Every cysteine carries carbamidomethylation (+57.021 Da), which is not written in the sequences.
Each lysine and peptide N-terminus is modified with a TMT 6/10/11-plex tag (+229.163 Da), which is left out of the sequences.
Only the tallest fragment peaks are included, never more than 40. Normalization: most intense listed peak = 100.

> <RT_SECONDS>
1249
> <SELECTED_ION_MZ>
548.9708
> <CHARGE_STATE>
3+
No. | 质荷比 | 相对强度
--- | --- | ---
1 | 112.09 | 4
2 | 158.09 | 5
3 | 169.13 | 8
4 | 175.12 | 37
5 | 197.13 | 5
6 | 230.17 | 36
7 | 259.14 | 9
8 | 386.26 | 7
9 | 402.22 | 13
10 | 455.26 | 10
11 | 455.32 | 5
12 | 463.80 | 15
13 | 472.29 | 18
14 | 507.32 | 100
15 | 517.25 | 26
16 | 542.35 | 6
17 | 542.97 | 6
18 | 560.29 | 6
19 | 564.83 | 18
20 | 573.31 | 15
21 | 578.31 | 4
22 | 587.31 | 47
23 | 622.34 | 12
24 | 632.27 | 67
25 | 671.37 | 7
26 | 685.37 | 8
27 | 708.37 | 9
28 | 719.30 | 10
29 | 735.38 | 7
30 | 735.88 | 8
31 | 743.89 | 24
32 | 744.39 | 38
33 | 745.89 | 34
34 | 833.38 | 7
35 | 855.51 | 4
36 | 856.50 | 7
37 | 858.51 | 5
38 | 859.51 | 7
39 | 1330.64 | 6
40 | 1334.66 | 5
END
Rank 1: GDDDSPKPVTR [very high, 99%]
Mods: only the fixed ones
Formula: C64[13C]8H119N17[15N]2O24
Precursor error: +1.3 ppm
Share of listed intensity explained: 71%
Bond coverage: 7 of 10
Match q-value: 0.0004
Precursor neutral mass: 1643.891 Da
Residues whose order the peaks leave open: G1-D2, P6-K7, P8-V9
Identified fragments:
- 112.09: imm. R-17
- 158.09: y1-17
- 169.13: PV-28 internal
- 175.12: y1
- 197.13: PV internal
- 230.17: whole tag
- 259.14: y2-17
- 402.22: b2
- 455.26: y4-17
- 455.32: PK internal
- 463.80: y6^2
- 472.29: y4
- 507.32: y7^2
- 517.25: b3
- 542.35: SPK internal
- 542.97: p-18^3
- 564.83: y8^2
- 578.31: b7-18^2
- 587.31: b7^2
- 622.34: y9^2
- 632.27: b4
- 685.37: b9^2
- 719.30: b5

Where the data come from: Sample organism: Rattus norvegicus. Protein digestion was performed with trypsin. Fragmentation by HCD; spectra measured on Q Exactive.